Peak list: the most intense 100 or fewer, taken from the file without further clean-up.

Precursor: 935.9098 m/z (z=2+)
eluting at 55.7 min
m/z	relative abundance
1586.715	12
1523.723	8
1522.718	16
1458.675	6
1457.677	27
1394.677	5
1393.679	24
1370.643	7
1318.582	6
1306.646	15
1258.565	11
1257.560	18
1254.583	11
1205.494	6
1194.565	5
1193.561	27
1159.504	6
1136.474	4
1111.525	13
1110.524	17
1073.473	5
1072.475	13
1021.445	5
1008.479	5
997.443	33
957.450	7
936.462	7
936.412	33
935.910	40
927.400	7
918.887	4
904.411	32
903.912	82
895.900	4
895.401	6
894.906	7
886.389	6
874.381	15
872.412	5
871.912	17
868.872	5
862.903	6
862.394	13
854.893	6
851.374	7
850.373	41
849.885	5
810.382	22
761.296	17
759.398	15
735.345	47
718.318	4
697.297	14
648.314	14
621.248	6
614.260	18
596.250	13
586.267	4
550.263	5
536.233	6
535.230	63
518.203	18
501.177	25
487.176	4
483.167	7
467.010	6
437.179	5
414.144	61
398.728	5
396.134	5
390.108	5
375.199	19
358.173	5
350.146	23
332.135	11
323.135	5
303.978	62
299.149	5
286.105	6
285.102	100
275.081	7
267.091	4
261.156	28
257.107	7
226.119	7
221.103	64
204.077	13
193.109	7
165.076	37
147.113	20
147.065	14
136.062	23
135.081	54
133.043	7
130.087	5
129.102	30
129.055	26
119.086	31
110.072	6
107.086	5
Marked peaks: {"147.113": "y1 +K", "261.156": "y2 +N", "375.199": "y3 +N", "535.230": "y4 +C(cam)", "648.314": "y5 +I", "735.345": "y6 +S", "850.373": "y7 +D", "997.443": "y8 +F", "1110.524": "y9 +L", "1257.560": "y10 +M(ox)", "1370.643": "y11 +L", "1457.677": "y12 +S", "1586.715": "y13 +E", "862.394": "y14++ +H", "285.102": "b2 +M(ox)H", "414.144": "b3 +E", "501.177": "b4 +S", "614.260": "b5 +L", "761.296": "b6 +M(ox)", "874.381": "b7 +L", "1021.445": "b8 +F", "1136.474": "b9 +D", "129.102": "y1-H2O", "130.087": "y1-NH3", "358.173": "y3-NH3", "518.203": "y4-NH3", "718.318": "y6-NH3", "1193.561": "y10-CH4SO", "1306.646": "y11-CH4SO", "1393.679": "y12-CH4SO", "1522.718": "y13-CH4SO", "221.103": "b2-CH4SO", "267.091": "b2-H2O", "350.146": "b3-CH4SO", "396.134": "b3-H2O", "437.179": "b4-CH4SO", "483.167": "b4-H2O", "550.263": "b5-CH4SO", "596.250": "b5-H2O", "697.297": "b6-CH4SO", "810.382": "b7-CH4SO", "957.450": "b8-CH4SO", "1072.475": "b9-CH4SO", "1159.504": "b10-CH4SO", "1205.494": "b10-H2O", "1318.582": "b11-H2O", "257.107": "a2", "586.267": "a5", "903.912": "precursor-CH4SO++", "927.400": "precursor-NH3++", "935.910": "precursor++", "275.081": "int C(cam)N", "110.072": "imm H", "133.043": "imm C(cam)", "286.105": "b2 M+1", "536.233": "y4 M+1", "851.374": "y7 M+1", "862.903": "y14++ M+1", "904.411": "precursor-CH4SO++ M+1", "936.412": "precursor++ M+1", "1073.473": "b9-CH4SO M+1", "1111.525": "y9 M+1", "1194.565": "y10-CH4SO M+1", "1258.565": "y10 M+1", "1394.677": "y12-CH4SO M+1", "1458.675": "y12 M+1", "1523.723": "y13-CH4SO M+1"}
Top hit: M(ox)HESLM(ox)LFDSIC(cam)NNK, 0.99
Mods: oxidation on M1, oxidation on M6 and carbamidomethylation on C12
Molecular formula: C77H123N21O27S3
Calculated monoisotopic mass: 1869.8059 Da
Bonds covered: 14 of 14
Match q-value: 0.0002
Protein's organism: Mus musculus
Measured neutral mass: 1869.805 Da
Residues the ladder does not order: none

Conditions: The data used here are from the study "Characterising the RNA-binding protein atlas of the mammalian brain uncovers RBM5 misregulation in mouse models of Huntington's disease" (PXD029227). Organism: Mus musculus. The study develops brain-pCLAP, a UV cross-linking and oligo(dT) pull-down workflow that identifies RNA-binding proteins and their RNA-binding regions in mouse brain. In these runs, one hemisphere of each wild-type mouse brain was UV cross-linked and the other was left un-cross-linked as background control. Four mice were used. Sample details: material: brain hemisphere dissociated cells; genotype: wild type (R6/2 littermate); treatment: not cross-linked; extract: oligo(dT) pull-down of RNA-bound peptides; method: Q Exactive HF, C18 nanoLC, DDA. Protease: trypsin. These are HCD spectra.